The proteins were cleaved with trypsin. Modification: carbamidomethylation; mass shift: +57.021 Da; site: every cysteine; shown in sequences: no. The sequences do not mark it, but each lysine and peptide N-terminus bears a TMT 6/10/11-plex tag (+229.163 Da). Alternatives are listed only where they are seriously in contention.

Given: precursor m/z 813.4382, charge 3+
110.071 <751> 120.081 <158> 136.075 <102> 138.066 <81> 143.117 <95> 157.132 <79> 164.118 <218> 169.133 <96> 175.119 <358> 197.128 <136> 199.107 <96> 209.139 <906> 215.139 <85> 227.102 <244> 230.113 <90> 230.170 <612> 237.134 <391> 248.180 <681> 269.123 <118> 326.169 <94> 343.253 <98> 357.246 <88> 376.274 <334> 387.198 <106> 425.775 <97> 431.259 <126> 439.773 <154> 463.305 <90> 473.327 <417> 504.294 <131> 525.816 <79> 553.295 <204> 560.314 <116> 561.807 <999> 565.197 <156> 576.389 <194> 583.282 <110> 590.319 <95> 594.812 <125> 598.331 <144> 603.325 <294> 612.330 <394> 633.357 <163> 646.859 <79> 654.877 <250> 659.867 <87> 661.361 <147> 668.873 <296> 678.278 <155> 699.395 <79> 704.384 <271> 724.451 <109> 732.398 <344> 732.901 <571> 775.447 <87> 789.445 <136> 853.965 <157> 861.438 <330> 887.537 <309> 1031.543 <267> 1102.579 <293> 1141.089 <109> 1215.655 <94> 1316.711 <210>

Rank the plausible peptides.
IIREHEDTLAGIEATGVTQR, 90%

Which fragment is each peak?
175.119 -> y1 +R, 560.314 -> y5, 661.361 -> y6 +T, 732.398 -> y7 +A, 861.438 -> y8 +E, 1031.543 -> y10 +GI, 1102.579 -> y11 +A, 1215.655 -> y12 +L, 1316.711 -> y13 +T, 343.253 -> b1 +I, 439.773 -> b5(2+), 504.294 -> b6(2+) +E, 561.807 -> b7(2+) +D, 612.330 -> b8(2+) +T, 668.873 -> b9(2+) +L, 704.384 -> b10(2+) +A, 732.901 -> b11(2+) +G, 789.445 -> b12(2+) +I, 853.965 -> b13(2+) +E, 387.198 -> y3-NH3, 724.451 -> b4-NH3, 431.259 -> b5-NH3(2+), 553.295 -> b7-NH3(2+), 603.325 -> b8-H2O(2+), 659.867 -> b9-H2O(2+), 197.128 -> internal-TL-H2O, 215.139 -> internal-TL, 230.113 -> internal-TQ, 110.071 -> H immonium, 230.170 -> cleaved tag

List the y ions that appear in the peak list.
y1, y5, y6, y7, y8, y10, y11, y12 and y13.